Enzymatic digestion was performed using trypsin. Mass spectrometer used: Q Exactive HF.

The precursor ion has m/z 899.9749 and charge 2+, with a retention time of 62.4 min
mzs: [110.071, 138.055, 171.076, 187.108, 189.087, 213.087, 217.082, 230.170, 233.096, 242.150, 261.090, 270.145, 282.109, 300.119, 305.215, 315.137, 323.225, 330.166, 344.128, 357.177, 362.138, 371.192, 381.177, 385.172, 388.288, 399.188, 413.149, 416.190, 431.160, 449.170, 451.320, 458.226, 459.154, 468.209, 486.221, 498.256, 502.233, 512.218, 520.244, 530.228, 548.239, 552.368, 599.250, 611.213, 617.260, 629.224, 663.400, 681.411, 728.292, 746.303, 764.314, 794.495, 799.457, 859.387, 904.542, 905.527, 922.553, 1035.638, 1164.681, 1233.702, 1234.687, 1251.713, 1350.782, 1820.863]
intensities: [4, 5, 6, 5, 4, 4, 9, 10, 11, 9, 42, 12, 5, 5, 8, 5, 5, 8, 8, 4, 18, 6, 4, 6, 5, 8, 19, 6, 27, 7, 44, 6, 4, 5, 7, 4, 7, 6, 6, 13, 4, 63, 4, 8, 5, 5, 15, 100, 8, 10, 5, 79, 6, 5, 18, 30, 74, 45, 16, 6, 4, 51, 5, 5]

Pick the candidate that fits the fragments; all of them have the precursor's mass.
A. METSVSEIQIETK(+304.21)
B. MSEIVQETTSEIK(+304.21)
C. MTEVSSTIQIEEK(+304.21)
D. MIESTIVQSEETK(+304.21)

A - METSVSEIQIETK(+304.21).

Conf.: high, 99%
Marked peaks: 451.320 -> y1 | 552.368 -> y2 | 681.411 -> y3 | 794.495 -> y4 | 922.553 -> y5 | 1035.638 -> y6 | 1164.681 -> y7 | 1251.713 -> y8 | 1350.782 -> y9 | 261.090 -> b2 | 362.138 -> b3 | 449.170 -> b4 | 548.239 -> b5 | 764.314 -> b7 | 663.400 -> y3-H2O | 904.542 -> y5-H2O | 905.527 -> y5-NH3 | 1233.702 -> y8-H2O | 1234.687 -> y8-NH3 | 344.128 -> b3-H2O | 431.160 -> b4-H2O | 530.228 -> b5-H2O | 617.260 -> b6-H2O | 746.303 -> b7-H2O | 859.387 -> b8-H2O | 233.096 -> a2 | 520.244 -> a5 | 171.076 -> TS-H2O internal | 187.108 -> SV internal | 189.087 -> TS internal | 217.082 -> SE internal | 242.150 -> IQ internal | 330.166 -> SEI internal | 371.192 -> EIQ internal | 458.226 -> SEIQ internal | 305.215 -> whole tag